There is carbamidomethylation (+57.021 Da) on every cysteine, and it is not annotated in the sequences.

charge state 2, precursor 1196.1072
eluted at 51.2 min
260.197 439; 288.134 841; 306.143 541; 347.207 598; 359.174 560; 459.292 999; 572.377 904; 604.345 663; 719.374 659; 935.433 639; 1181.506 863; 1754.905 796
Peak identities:
m/z 260.20: y2
m/z 288.13: int AFS-18
m/z 306.14: int AFS
m/z 347.21: b3
m/z 459.29: y5
m/z 572.38: y6
m/z 604.35: b6
m/z 719.37: b7
m/z 935.43: b9
Hits: {"KAFSAVDTDGNGTINAQELGAALK": "strong"}
Chemical formula: C102H167N29O37; Precursor error: -3.3 ppm; Matched intensity: 74%; Cleavages seen: 7 of 23; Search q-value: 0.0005; Stretches of unproven order: K1-F3, S4-V6, T8-D9, G10-E18, G20-A22, L23-K24

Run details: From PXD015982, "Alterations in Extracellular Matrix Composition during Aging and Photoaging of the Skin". The analysed material came from Homo sapiens. Recorded for this sample: material: skin, hip; extract: cellular fraction (NaCl/CHAPS). The digestion used trypsin. MS used: LTQ Orbitrap Velos.